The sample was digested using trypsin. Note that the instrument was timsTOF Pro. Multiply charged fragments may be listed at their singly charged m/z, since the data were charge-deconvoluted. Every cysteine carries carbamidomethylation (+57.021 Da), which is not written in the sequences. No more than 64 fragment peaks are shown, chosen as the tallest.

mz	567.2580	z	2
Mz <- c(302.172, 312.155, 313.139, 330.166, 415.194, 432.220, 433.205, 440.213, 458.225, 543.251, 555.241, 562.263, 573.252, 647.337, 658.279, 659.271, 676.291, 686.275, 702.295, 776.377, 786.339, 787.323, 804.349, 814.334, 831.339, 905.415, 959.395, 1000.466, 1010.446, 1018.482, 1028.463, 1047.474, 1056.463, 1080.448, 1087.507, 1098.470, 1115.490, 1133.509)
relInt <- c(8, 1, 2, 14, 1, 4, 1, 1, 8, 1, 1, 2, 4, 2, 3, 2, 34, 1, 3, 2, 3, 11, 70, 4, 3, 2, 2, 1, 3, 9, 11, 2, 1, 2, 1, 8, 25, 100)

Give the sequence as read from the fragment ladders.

Given a precursor m/z of 567.2580 and a charge of 2+, the neutral mass equals 1132.501 Da.

y ions: C-terminus first, starting mass water plus a proton (19.018):
y(n) 432.220: +413.202 = a gap (residues unknown)
y(n) 676.291: +244.071 = possibly D + E, or M(+15.99) + P (order not shown)
y(n) 804.349: +128.058 = Q
y(n) 1018.482: +214.133 = possibly L/I + T (order not shown)
Gap between the last y ion and the whole peptide (MH+): 115.03 = D

b series, reading in from the N-terminus, initial value a proton (1.007):
b(n) 330.166: +329.159 = a gap (residues unknown)
b(n) 458.225: +128.059 = Q
b(n) 573.252: +115.027 = D
b(n) 702.295: +129.043 = E
b(n) 831.339: +129.044 = E
b(n) 959.395: +128.056 = Q
From the last b ion up to MH+ less water: 156.10 = R

Reading, N- to C-terminus: D[214.133 Da]QDEEQR (unresolved stretches are given as masses).

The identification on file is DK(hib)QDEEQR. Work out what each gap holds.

K(hib) weighs 214.132, for the gap of 214.133.
Calculated mass 1132.500 Da; observed 1132.501 Da.

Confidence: 0.90
Peak annotations:
432.220: y3
676.291: y5
804.349: y6
1018.482: y7
330.166: b2
458.225: b3
573.252: b4
702.295: b5
831.339: b6
959.395: b7
415.194: y3-NH3
543.251: y4-H2O
658.279: y5-H2O
786.339: y6-H2O
787.323: y6-NH3
1000.466: y7-H2O
312.155: b2-H2O
313.139: b2-NH3
440.213: b3-H2O
555.241: b4-H2O
302.172: a2
1133.509: p